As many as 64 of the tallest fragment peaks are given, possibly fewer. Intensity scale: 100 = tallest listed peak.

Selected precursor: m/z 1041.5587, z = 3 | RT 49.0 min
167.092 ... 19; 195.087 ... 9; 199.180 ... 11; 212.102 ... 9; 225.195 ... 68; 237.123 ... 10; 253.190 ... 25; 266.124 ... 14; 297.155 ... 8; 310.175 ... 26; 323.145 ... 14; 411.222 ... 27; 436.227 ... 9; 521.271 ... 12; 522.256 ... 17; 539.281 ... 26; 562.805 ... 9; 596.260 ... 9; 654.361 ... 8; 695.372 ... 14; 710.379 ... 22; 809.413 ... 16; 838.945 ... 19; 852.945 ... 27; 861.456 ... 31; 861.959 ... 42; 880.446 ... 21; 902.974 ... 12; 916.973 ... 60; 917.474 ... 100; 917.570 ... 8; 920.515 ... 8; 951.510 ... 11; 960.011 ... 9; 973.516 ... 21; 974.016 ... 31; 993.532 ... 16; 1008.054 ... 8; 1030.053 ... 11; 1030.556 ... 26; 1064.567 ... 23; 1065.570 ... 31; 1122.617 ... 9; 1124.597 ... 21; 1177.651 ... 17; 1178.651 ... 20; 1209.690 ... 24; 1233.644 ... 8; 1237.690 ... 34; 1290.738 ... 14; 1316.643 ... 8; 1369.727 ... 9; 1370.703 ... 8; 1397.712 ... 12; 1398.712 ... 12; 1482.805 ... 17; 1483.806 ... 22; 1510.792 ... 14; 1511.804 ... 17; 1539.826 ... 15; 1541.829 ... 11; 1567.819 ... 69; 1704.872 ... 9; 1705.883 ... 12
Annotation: 310.18 (y2 +YK), 411.22 (y3 +T), 539.28 (y4 +Q), 695.37 (y6 +GV), 809.41 (y7 +N), 880.45 (y8 +A), 993.53 (y9 +L), 1064.57 (y10 +A), 1177.65 (y11 +I), 1290.74 (y12 +I), 253.19 (b2 +(+26.02)-II), 710.38 (b6), 920.52 (b8 +PL), 1124.60 (b10 +FG), 562.81 (b10²⁺), 1237.69 (b11 +I), 1397.71 (b12 +C(+57.02)), 1510.79 (b13 +L), 1567.82 (b14 +G), 1704.87 (b15 +H), 852.95 (b15²⁺), 916.97 (b16²⁺ +Q), 973.52 (b17²⁺ +I), 1030.05 (b18²⁺ +I), 1065.57 (b19²⁺ +A), 521.27 (y4-H2O), 522.26 (y4-NH3), 225.20 (a2), 1209.69 (a11), 1369.73 (a12), 1482.81 (a13), 1539.83 (a14), 167.09 (internal GH-CO), 195.09 (internal GH), 266.12 (internal HQ), 323.15 (internal GHQ), 436.23 (internal LGHQ), 917.47 (b16²⁺ 13C), 974.02 (b17²⁺ 13C), 1030.56 (b18²⁺ 13C), 1178.65 (y11 13C), 1398.71 (b12 13C), 1483.81 (a13 13C), 1511.80 (b13 13C), 1705.88 (b15 13C)
Leading candidate: (+26.02)-IIADDRPLFGIC(+57.02)LGHQIIALANGVQTYK
Conf.: 80%
Close rivals: none found

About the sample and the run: The sample analysed here came from Flavobacterium johnsoniae UW101. Conditions of this sample: strain: UW101; material: soluble fraction; extract: SDS-PAGE gel bands, trypsin digest. Proteins were proteolysed with trypsin. The peptides were measured on Orbitrap Fusion Lumos.